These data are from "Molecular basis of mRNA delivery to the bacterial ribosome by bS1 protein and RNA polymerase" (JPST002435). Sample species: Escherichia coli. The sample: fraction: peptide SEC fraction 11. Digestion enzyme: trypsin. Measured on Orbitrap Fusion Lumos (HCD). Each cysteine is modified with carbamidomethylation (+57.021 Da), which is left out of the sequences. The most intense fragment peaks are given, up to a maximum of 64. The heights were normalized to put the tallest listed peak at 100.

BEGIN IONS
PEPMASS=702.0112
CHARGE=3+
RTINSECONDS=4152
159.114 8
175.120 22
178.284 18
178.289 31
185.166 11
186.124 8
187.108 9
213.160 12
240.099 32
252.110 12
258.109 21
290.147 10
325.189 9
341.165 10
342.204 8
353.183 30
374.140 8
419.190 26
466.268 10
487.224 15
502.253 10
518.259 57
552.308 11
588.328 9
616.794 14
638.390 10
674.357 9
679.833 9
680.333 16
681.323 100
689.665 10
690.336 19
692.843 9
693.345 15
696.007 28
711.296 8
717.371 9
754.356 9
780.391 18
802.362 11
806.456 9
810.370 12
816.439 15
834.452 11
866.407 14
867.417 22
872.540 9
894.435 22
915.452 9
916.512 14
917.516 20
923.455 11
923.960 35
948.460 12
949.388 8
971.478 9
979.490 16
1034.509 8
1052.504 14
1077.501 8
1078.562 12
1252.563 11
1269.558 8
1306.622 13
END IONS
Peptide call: EQLLNHVW(+31.99)GTNVYVEDR [90%]
PTMs: dioxidation on W8
Chemical formula: C92H138N26O31
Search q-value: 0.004
Species: Escherichia coli
Assigned peaks: 175.12 (y1), 240.10 (b2-H2O), 252.11 (int(NH)), 258.11 (b2), 290.15 (y2), 341.17 (y5++), 353.18 (b3-H2O), 419.19 (y3), 466.27 (b4-H2O), 518.26 (y4), 681.32 (y5), 696.01 (precursor-H2O+++), 717.37 (b6-H2O), 780.39 (y6), 802.36 (y13-NH3++), 806.46 (a7), 816.44 (b7-H2O), 834.45 (b7), 867.42 (y14++), 894.44 (y7), 915.45 (y15-NH3++), 923.96 (y15++), 1034.51 (b8-H2O), 1252.56 (y10-H2O), 1306.62 (b11-H2O)